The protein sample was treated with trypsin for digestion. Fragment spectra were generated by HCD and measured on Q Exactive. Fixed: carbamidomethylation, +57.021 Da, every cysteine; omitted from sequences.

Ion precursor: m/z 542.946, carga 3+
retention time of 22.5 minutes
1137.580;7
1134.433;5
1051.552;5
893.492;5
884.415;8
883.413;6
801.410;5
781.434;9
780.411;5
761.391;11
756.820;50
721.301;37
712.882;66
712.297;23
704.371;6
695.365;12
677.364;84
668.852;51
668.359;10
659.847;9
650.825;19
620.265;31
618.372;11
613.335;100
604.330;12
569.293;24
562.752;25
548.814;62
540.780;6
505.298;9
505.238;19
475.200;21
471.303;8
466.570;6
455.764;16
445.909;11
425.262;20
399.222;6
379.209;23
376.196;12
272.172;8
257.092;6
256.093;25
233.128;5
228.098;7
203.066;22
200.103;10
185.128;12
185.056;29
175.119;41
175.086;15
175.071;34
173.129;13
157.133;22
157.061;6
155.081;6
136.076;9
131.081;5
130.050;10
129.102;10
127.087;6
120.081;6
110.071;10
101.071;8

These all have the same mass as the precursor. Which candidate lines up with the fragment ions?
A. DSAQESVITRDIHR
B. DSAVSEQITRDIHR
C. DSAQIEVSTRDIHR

Which one? A, DSAQESVITRDIHR.

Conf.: 99%
Peak annotations: y(1) (175.119); y(3) (425.262); y(6)++ (399.222); y(7)++ (455.764); y(8)++ (505.298); y(9)++ (548.814); y(10)++ (613.335); y(11)++ (677.364); y(12)++ (712.882); b(2) (203.066); y(6)-NH3 (780.411); y(7)-NH3 (893.492); y(10)-H2O++ (604.330); y(11)-H2O++ (668.359); y(11)-NH3++ (668.852); y(12)-NH3++ (704.371); b(2)-H2O (185.056); b(3)-H2O (256.093); a(2) (175.071); int AQ (200.103); imm Q (101.071); imm H (110.071)